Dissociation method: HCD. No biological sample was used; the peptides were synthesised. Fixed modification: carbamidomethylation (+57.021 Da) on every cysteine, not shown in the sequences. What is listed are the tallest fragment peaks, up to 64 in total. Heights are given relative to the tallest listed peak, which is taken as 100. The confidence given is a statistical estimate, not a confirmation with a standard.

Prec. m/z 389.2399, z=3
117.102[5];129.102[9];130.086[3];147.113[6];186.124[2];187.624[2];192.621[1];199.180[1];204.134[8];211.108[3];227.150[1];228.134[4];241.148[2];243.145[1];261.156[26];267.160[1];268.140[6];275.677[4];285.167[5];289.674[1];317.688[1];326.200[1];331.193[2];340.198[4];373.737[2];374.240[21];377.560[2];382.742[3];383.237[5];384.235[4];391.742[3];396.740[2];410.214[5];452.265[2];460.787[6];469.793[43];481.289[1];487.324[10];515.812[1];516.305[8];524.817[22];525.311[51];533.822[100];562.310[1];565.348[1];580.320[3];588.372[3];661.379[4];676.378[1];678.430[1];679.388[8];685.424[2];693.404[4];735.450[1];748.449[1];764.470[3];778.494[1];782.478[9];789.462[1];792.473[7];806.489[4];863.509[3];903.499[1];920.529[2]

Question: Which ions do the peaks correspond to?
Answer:
m/z 147.113: y1 +K
m/z 204.134: y2 +G
m/z 261.156: y3 +G
m/z 374.240: y4 +L
m/z 187.624: y4^2
m/z 487.324: y5 +L
m/z 588.372: y6 +T
m/z 685.424: y7 +P
m/z 782.478: y8 +P
m/z 391.742: y8^2
m/z 469.793: y9^2 +R
m/z 533.822: y10^2 +Q
m/z 228.134: b2 +VQ
m/z 384.235: b3 +R
m/z 192.621: b3^2
m/z 481.289: b4 +P
m/z 241.148: b4^2
m/z 289.674: b5^2 +P
m/z 679.388: b6 +T
m/z 340.198: b6^2
m/z 792.473: b7 +L
m/z 396.740: b7^2
m/z 129.102: y1-H2O
m/z 130.086: y1-NH3
m/z 186.124: y2-H2O
m/z 243.145: y3-H2O
m/z 764.470: y8-H2O
m/z 460.787: y9-H2O^2
m/z 524.817: y10-H2O^2
m/z 525.311: y10-NH3^2
m/z 211.108: b2-NH3
m/z 661.379: b6-H2O
m/z 331.193: b6-H2O^2
m/z 383.237: p-H2O^3
m/z 285.167: internal-QR
m/z 452.265: internal-RPPT

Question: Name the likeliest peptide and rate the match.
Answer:
- VQRPPTLLGGK	very strong

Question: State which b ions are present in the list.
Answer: b2, b3, b4, b5, b6 and b7.

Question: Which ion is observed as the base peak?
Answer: The signal at m/z 533.822 is annotated y10^2: the last 10 residues (QRPPTLLGGK), charge 2+.

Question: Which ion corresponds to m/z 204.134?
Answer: The signal at m/z 204.134 corresponds to y2, namely the last 2 residues (GK), charge 1+.

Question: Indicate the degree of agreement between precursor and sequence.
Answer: Expected m/z 389.2399; deviation 0.0 ppm.